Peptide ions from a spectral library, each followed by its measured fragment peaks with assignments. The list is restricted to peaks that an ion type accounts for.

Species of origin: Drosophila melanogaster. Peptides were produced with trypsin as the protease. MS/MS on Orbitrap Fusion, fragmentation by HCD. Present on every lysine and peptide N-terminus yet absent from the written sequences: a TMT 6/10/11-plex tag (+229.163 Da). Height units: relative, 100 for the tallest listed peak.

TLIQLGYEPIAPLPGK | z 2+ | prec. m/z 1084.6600
"136.076","3" "imm Y"
"183.149","5" "internal-PI-CO"
"211.144","5" "internal-PI"
"230.170","26" "cleaved tag"
"242.150","1" "internal-IQ"
"282.181","7" "internal-PIA"
"293.113","2" "internal-YE"
"303.222","5" "a1"
"331.217","22" "b1"
"355.233","2" "internal-LIQ"
"376.275","14" "y1"
"379.233","2" "internal-PIAP"
"416.306","8" "a2"
"426.291","4" "b2-H2O"
"433.297","3" "y2"
"444.301","40" "b2"
"463.218","2" "internal-LGYE"
"492.318","2" "internal-PIAPL"
"529.390","8" "a3"
"530.349","100" "y3"
"557.385","34" "b3"
"643.433","4" "y4"
"657.449","8" "a4"
"685.443","44" "b4"
"740.486","37" "y5"
"770.533","3" "a5"
"798.528","17" "b5"
"811.523","16" "y6"
"855.549","21" "b6"
"990.616","7" "a7"
"1018.612","16" "b7"
"1021.659","14" "y8"
"1119.660","2" "a8"
"1120.661","2" "a8 iso1"
"1132.691","2" "y9-H2O"
"1147.654","21" "b8"
"1150.701","2" "y9"
"1244.704","2" "b9"
"1329.795","1" "a10"
"1357.793","3" "b10"
"1358.796","3" "b10 iso1"
"1370.784","2" "y11"
"1371.787","2" "y11 iso1"
"1428.829","2" "b11"
"1429.827","3" "b11 iso1"
Match probability: 0.99

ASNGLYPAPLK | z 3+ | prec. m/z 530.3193
"136.076","50" "imm Y"
"141.102","15" "internal-PA-CO"
"169.097","12" "internal-PA"
"183.149","11" "internal-PL-CO"
"211.144","3" "internal-PL"
"230.170","14" "cleaved tag"
"233.129","2" "internal-YP-CO"
"261.123","4" "internal-YP"
"273.212","2" "a1"
"293.710","44" "y3^2"
"301.207","6" "b1"
"329.228","3" "y4^2"
"332.161","2" "internal-YPA"
"376.276","53" "y1"
"377.755","2" "y5^2"
"388.239","4" "b2"
"474.288","2" "a3"
"489.360","34" "y2"
"502.283","9" "b3"
"541.294","1" "b4-H2O"
"559.304","81" "b4"
"568.402","2" "y3-H2O"
"586.413","100" "y3"
"644.394","46" "a5"
"655.361","2" "b5-NH3"
"657.451","17" "y4"
"672.388","91" "b5"
"754.504","27" "y5"
"807.458","12" "a6"
"835.453","34" "b6"
"1003.543","2" "b8"
Match probability: 0.99